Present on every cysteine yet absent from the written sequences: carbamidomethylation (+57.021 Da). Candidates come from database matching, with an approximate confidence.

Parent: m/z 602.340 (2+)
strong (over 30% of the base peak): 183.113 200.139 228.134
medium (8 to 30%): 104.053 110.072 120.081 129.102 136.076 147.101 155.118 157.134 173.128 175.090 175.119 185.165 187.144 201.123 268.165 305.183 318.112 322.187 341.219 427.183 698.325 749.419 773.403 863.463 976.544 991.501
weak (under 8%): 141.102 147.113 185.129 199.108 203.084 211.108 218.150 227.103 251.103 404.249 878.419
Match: NILNPTFVSAK (0.99)
Calculated monoisotopic mass: 1202.6659 Da
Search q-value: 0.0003
Measured neutral mass: 1202.665 Da
Cleavage: one end was not made by the enzyme
Order not fixed by the main ion series: N1-I2, P5-F7
Assigned peaks:
| m/z | ion |
|---|---|
| 120.081 | Imm-F |
| 129.102 | y(1)-18 |
| 147.113 | y(1) |
| 199.108 | internal PT |
| 200.139 | a(2) |
| 201.123 | y(2)-17 |
| 211.108 | b(2)-17 |
| 218.150 | y(2) |
| 228.134 | b(2) |
| 305.183 | y(3) |
| 341.219 | b(3) |
| 404.249 | y(4) |
| 749.419 | y(7) |
| 863.463 | y(8) |
| 976.544 | y(9) |

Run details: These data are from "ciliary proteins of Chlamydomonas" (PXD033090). The sample under study is from Chlamydomonas reinhardtii. Recorded for this sample: strain: 21gr (CC-1690, mt+); genotype: wild type; material: cilia. Proteolytic enzyme: trypsin. Instrument: Q Exactive HF; fragmentation: HCD.